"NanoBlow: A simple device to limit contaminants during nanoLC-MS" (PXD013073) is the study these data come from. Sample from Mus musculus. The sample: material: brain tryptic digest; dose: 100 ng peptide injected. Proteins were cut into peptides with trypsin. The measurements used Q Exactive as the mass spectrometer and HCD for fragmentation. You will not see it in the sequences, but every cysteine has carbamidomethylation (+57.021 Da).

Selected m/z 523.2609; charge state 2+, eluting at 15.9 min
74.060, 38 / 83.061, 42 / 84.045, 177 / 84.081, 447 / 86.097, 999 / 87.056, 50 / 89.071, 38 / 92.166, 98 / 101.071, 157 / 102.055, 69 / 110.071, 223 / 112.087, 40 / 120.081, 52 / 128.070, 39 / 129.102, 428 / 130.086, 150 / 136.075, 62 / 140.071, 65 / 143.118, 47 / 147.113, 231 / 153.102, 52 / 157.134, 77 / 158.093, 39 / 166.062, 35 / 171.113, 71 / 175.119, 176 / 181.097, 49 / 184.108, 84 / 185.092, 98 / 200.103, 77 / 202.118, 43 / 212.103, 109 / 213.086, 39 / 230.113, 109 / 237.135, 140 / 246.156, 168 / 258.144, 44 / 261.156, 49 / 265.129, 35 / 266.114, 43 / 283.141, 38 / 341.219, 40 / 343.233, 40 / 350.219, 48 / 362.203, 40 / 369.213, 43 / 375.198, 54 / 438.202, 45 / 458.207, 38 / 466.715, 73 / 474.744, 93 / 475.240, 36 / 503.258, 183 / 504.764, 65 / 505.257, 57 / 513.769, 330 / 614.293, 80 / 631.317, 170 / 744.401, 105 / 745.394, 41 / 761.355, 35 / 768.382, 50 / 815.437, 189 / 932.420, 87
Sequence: LGNDFHTNK (near certain)
Molecular formula: C45H68N14O15
Bonds covered: 6 of 8
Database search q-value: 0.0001
Protein match: Small ribosomal subunit protein eS17 (Rps17, P63276)
Taxon: Mus musculus
Stretches of unproven order: D4-H6
Matched peaks: 74.060 immonium T, 84.081 immonium K-NH3, 86.097 immonium L/I, 87.056 immonium N, 110.071 immonium H, 120.081 immonium F, 129.102 y1-H2O+, 130.086 y1-NH3+, 143.118 a2+, 147.113 y1+, 153.102 b2-H2O+, 171.113 b2+, 261.156 y2+, 362.203 y3+, 438.202 y7++, 458.207 y8-NH3++, 466.715 y8++, 761.355 y6+, 932.420 y8+